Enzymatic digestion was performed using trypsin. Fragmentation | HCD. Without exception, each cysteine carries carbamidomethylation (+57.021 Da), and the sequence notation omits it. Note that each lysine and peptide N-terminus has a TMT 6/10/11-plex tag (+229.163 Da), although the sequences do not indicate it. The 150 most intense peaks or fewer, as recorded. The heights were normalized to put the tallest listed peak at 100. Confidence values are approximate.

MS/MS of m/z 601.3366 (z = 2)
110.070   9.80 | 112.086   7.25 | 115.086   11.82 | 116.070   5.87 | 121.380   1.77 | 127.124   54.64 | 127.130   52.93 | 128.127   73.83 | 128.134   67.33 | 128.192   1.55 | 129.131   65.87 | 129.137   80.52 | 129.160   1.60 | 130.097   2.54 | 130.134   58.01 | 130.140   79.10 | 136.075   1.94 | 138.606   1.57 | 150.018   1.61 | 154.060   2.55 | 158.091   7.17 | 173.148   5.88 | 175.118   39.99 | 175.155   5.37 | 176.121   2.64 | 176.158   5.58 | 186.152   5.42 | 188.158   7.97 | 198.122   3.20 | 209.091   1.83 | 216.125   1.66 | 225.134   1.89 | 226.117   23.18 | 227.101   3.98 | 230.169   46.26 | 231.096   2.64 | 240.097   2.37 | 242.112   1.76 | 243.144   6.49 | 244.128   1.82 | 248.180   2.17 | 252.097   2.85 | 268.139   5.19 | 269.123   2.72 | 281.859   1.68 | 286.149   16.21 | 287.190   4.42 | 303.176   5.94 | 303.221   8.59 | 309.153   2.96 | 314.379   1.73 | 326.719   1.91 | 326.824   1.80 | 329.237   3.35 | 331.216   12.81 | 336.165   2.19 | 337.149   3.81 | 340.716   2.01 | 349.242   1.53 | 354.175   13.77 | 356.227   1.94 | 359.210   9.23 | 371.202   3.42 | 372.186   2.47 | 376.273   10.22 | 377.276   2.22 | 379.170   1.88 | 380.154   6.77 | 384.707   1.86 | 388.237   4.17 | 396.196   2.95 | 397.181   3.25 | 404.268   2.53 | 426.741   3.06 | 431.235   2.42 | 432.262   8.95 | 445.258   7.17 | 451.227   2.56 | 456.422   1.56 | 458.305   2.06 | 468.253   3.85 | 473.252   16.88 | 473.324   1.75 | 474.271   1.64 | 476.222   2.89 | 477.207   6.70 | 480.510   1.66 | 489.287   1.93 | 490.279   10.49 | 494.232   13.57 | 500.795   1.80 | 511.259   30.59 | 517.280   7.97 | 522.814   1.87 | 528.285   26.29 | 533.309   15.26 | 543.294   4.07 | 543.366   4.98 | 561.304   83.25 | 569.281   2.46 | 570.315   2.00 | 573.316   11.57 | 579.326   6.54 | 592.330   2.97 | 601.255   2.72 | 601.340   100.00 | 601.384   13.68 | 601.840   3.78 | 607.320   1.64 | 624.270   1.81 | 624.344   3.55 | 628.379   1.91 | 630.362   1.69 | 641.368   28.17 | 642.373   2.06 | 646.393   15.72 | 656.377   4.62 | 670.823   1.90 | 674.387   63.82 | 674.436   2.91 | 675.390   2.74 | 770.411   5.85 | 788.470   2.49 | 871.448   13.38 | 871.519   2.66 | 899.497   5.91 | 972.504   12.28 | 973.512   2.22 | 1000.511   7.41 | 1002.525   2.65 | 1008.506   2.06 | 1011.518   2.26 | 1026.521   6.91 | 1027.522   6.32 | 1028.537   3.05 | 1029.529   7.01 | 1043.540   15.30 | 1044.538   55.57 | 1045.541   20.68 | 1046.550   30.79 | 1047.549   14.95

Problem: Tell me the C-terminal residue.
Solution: Arginine, written R.

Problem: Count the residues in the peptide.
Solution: Number of residues: 8.

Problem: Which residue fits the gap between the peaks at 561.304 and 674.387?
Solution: A difference of 113.083 is observed; it matches leucine or isoleucine (L/I), residue mass 113.084.

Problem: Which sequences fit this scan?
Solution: TTELPQQR (99%)

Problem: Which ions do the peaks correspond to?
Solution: 112.086 imm R-17 | 127.124 reporter ion | 127.130 reporter ion | 128.127 reporter ion | 128.134 reporter ion | 129.131 reporter ion | 129.137 reporter ion | 130.134 reporter ion | 130.140 reporter ion | 158.091 y1-17 | 175.118 y1 | 176.121 y1 iso1 | 198.122 int(PQ-28) | 226.117 int(PQ) | 230.169 intact tag | 231.096 int(TE) | 286.149 y2-17 | 303.176 y2 | 303.221 a1 | 331.216 b1 | 354.175 int(PQQ) | 404.268 a2 | 431.235 y3 | 432.262 b2 | 511.259 y4-17 | 528.285 y4 | 533.309 a3 | 543.294 b3-18 | 561.304 b3 | 592.330 precursor-18^2 | 601.340 precursor^2 | 601.840 precursor^2 iso1 | 624.344 y5-17 | 641.368 y5 | 642.373 y5 iso1 | 646.393 a4 | 656.377 b4-18 | 674.387 b4 | 675.390 b4 iso1 | 770.411 y6 | 899.497 b6

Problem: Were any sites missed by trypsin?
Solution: Missed sites: 0.